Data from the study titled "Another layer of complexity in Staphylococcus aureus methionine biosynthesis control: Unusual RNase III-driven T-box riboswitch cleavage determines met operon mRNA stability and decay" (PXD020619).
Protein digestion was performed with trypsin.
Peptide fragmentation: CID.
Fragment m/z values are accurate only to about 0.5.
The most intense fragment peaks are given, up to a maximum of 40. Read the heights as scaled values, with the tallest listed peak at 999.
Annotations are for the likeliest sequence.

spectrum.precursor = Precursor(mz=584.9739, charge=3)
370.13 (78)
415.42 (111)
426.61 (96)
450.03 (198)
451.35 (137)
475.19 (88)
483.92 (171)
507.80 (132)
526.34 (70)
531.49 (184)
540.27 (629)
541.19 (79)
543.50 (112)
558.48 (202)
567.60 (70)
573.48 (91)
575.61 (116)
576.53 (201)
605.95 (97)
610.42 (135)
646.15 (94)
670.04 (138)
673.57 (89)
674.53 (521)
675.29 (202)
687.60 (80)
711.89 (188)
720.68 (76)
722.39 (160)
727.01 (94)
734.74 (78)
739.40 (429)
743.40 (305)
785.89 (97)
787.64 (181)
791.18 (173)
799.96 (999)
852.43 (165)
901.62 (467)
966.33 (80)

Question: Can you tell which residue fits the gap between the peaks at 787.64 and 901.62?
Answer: Measured gap 113.98 versus residue mass 114.04: a match to asparagine (N).

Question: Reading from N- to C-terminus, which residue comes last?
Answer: Lysine (K).

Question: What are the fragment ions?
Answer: 415.42: y3; 543.50: y4; 674.53: y5; 787.64: y6; 901.62: y7; 451.35: y7(2+); 507.80: y8(2+); 610.42: b5; 739.40: b6; 852.43: b7; 483.92: b8(2+); 540.27: b9(2+); 605.95: b10(2+); 670.04: b11(2+); 743.40: b12(2+); 799.96: b13(2+); 526.34: y4-17; 720.68: y12-18(2+); 722.39: b6-17; 531.49: b9-18(2+); 791.18: b13-18(2+)

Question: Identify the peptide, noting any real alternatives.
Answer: R[Label:13C(6)15N(4)]EEGQEINLMQFIK[Label:13C(6)15N(2)]
Conf.: 0.99

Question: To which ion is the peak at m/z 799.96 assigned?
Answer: m/z 799.96 represents b13(2+), namely the first 13 residues (REEGQEINLMQFI), charge 2+.